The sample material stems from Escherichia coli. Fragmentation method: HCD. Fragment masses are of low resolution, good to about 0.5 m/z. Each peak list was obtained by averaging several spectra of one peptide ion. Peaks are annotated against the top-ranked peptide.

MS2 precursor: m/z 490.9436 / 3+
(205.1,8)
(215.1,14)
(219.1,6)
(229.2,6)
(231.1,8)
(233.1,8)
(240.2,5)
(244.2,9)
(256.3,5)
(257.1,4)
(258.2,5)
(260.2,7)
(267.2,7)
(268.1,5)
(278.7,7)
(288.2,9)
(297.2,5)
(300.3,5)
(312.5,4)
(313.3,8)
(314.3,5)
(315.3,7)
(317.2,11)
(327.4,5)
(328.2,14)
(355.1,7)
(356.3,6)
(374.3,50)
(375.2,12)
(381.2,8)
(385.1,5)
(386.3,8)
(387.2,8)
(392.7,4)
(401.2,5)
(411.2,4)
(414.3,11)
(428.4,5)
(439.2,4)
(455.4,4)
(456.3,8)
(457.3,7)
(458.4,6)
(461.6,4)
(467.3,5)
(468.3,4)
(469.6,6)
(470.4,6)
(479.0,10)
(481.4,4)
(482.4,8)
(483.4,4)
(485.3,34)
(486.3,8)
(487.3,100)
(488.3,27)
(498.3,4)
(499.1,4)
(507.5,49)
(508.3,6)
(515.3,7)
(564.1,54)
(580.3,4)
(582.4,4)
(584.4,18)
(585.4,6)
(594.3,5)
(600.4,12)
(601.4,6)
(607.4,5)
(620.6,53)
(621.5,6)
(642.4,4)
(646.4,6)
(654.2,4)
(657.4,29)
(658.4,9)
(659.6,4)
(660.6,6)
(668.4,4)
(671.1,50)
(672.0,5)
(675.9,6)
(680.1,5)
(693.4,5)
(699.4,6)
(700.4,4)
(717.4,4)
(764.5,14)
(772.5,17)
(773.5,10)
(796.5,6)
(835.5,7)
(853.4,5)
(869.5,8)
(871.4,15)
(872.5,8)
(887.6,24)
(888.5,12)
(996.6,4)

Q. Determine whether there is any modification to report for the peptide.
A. No modification to report.

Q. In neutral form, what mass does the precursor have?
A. From (m/z − 1.00728) × 3 we get 1469.809 Da.

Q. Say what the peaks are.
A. 260.2 -> y2 +LK, 317.2 -> y3 +G, 374.3 -> y4 +G, 487.3 -> y5 +L, 244.2 -> y5++, 600.4 -> y6 +I, 657.4 -> y7 +G, 772.5 -> y8 +D, 887.6 -> y9 +D, 315.3 -> b3 +GKE, 414.3 -> b4 +V, 584.4 -> b6 +AV, 699.4 -> b7 +D, 871.4 -> b9 +DG, 297.2 -> b3-H2O, 467.3 -> b5-H2O, 375.2 -> y4 isotope, 488.3 -> y5 isotope, 585.4 -> b6 isotope, 601.4 -> y6 isotope, 658.4 -> y7 isotope, 773.5 -> y8 isotope, 872.5 -> b9 isotope, 888.5 -> y9 isotope

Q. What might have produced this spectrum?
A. GKEVAVDDGILGGLK
Probability correct: 99%
Lower-ranked matches: none

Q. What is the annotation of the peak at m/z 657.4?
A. The peak at m/z 657.4 is the ion y7, which here means the last 7 residues (GILGGLK), charge 1+.

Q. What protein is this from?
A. Uncharacterized protein YjgR (yjgR, P39342), residues 439 to 453.